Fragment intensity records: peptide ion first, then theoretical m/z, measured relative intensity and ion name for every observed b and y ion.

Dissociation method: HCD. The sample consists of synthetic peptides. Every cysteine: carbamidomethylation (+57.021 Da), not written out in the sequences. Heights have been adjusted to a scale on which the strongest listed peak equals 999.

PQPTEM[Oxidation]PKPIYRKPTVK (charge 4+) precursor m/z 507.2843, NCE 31
147.11 71 y_1
226.12 345 b_2
246.18 16 y_2
442.95 7 y_11^3
444.28 11 y_4
534.97 11 y_13^3
551.34 66 y_9^2
568.66 49 y_14^3
601.01 999 y_15^3
627.34 11 b_16^3
643.69 12 y_16^3
663.92 93 y_11^2
737.43 35 y_12^2
801.96 39 y_13^2
852.48 40 y_14^2
1101.68 19 y_9

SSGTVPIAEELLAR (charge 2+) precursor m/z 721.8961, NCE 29
175.07 33 b_2
175.12 18 y_1
232.09 16 b_3
246.16 19 y_2
333.14 181 b_4
359.24 14 y_3
432.21 117 b_5
457.77 1 y_8^2
472.32 17 y_4
506.30 274 y_9^2
529.26 5 b_6
555.83 38 y_10^2
601.37 23 y_5
634.86 1 y_12^2
642.35 4 b_7
713.38 7 b_8
730.41 32 y_6
801.45 89 y_7
914.53 29 y_8
971.47 1 b_10
1011.58 999 y_9
1110.65 43 y_10
1211.70 5 y_11
1268.72 9 y_12

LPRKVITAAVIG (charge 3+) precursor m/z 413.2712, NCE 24
189.12 102 y_2
211.14 7 b_2
367.25 4 b_3
404.77 9 b_7^2
440.29 33 b_8^2
475.81 387 b_9^2
495.34 2 b_4
525.35 999 b_10^2
581.89 43 b_11^2
594.41 17 b_5
707.49 27 b_6
808.54 8 b_7
879.58 10 b_8
950.61 19 b_9
1049.68 11 b_10

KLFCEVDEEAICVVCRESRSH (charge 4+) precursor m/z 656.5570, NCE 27
156.08 35 y_1
242.19 26 b_2
243.11 7 y_2
339.67 15 b_5^2
386.20 8 y_6^2
389.20 10 b_6^2
389.25 46 b_3
430.53 88 y_10^3
446.72 16 b_7^2
466.21 30 y_7^2
468.23 100 y_11^3
486.24 16 y_4
491.91 47 y_12^3
511.24 41 b_8^2
515.75 101 y_8^2
534.92 10 y_13^3
549.29 37 b_4
565.28 207 y_9^2
575.76 82 b_9^2
611.28 39 b_10^2
615.28 8 y_5
616.28 13 y_15^3
645.30 999 y_10^2
649.30 9 y_16^3
678.33 156 b_5
701.84 566 y_11^2
737.36 568 y_12^2
777.40 114 b_6
794.37 8 b_19^3
801.88 241 y_13^2
866.40 95 y_14^2
892.42 134 b_7
923.91 184 y_15^2
973.45 18 y_16^2
1021.47 112 b_8
1150.51 66 b_9
1221.55 89 b_10
1334.63 8 b_11